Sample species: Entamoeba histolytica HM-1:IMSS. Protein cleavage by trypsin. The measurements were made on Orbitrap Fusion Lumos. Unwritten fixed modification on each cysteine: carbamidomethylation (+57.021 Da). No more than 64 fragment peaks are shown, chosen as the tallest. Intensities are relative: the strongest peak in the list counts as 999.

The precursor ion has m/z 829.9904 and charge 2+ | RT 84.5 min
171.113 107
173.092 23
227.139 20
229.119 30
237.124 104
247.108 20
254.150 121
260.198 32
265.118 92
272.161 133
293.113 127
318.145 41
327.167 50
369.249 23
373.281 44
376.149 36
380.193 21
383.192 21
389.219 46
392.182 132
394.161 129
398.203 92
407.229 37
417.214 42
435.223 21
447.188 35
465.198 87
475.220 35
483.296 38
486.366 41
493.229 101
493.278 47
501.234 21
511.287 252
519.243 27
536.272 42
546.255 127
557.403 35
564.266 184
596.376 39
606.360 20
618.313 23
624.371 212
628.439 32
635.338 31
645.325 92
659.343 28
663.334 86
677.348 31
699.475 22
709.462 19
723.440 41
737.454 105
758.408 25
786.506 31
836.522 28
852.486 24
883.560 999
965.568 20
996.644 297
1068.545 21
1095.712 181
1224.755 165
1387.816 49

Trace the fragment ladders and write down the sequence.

Precursor record: m/z 829.9904 | charge 2+ | neutral mass 1657.966 Da.

The y series is read from the C-terminus and starts from water plus a proton (19.018):
y2 260.198: +241.180 = perhaps K + L/I (order unknown)
y3 373.281: +113.083 = L/I
y4 486.366: +113.085 = L/I
y5 557.403: +71.037 = A
y6 628.439: +71.036 = A
y7 699.475: +71.036 = A
y8 786.506: +87.031 = S
y9 883.560: +97.054 = P
y10 996.644: +113.084 = L/I
y11 1095.712: +99.068 = V
y12 1224.755: +129.043 = E
y13 1387.816: +163.061 = Y
Step from the final y ion to the whole peptide (MH+): 271.16 = a gap of unknown composition

b series read N-terminus first; origin at a proton (1.007):
b2 171.113: +170.106 = perhaps A + V, or G + L/I (order unknown)
b3 272.161: +101.048 = T
b4 435.223: +163.062 = Y
b5 564.266: +129.043 = E
b6 663.334: +99.068 = V

Partial sequence: {170.106}TYEVLPSAAALL{241.180}. I and L are not distinguished.

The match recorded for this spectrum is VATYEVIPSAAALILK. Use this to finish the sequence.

170.106 Da is VA, whose residues add up to 170.106.
241.180 Da is LK, whose residues add up to 241.179.
Total: 1657.965 Da calculated, 1657.966 Da from the precursor.

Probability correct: 99%
Labelled peaks: 260.198 is y2; 373.281 is y3; 486.366 is y4; 557.403 is y5; 628.439 is y6; 699.475 is y7; 786.506 is y8; 883.560 is y9; 996.644 is y10; 1095.712 is y11; 1224.755 is y12; 1387.816 is y13; 171.113 is b2; 272.161 is b3; 435.223 is b4; 564.266 is b5; 663.334 is b6; 254.150 is b3-H2O; 417.214 is b4-H2O; 546.255 is b5-H2O; 645.325 is b6-H2O; 758.408 is b7-H2O; 407.229 is a4; 536.272 is a5; 635.338 is a6; 173.092 is int AT; 229.119 is int EV; 237.124 is int TY-CO; 247.108 is int TY-H2O; 265.118 is int TY; 293.113 is int YE; 327.167 is int PSAA; 369.249 is int AALI; 376.149 is int TYE-H2O; 392.182 is int YEV; 394.161 is int TYE; 398.203 is int PSAAA; 465.198 is int ATYE; 493.229 is int TYEV; 511.287 is int PSAAAL